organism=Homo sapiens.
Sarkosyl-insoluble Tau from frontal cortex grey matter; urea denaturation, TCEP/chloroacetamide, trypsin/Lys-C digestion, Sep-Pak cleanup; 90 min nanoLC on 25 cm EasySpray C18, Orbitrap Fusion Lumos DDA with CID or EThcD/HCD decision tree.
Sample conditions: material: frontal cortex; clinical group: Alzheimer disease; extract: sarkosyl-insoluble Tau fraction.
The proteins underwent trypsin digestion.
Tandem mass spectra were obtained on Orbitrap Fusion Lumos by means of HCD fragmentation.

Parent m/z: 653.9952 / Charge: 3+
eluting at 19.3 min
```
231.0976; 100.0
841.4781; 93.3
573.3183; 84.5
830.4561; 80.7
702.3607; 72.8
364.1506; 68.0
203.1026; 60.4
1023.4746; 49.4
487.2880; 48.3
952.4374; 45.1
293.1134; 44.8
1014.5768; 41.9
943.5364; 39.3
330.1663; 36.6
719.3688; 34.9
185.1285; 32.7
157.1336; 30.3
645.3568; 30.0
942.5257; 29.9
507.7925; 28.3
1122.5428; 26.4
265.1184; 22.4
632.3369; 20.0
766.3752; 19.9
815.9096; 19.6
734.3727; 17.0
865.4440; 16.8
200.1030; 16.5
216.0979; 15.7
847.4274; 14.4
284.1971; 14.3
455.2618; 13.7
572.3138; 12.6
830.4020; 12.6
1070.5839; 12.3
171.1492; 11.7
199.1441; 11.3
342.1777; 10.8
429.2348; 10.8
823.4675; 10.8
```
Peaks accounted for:
y4	487.2880
y6 +GT	645.3568
y8 +PV	841.4781
y9 +T	942.5257
y10 +Q	1070.5839
y14 2+	766.3752
y15 2+ +V	815.9096
y16 2+ +V	865.4440
b2 +TE	231.0976
b3 +V	330.1663
b4 +V	429.2348
y8-H2O	823.4675
a2	203.1026
Peptide: TEVVMN[Deamidated]SQQTPVGTPKDK - 65% or TEVVMNSQ[Deamidated]QTPVGTPKDK - 20%
Taxon: Homo sapiens
Observed mass: 1958.964 Da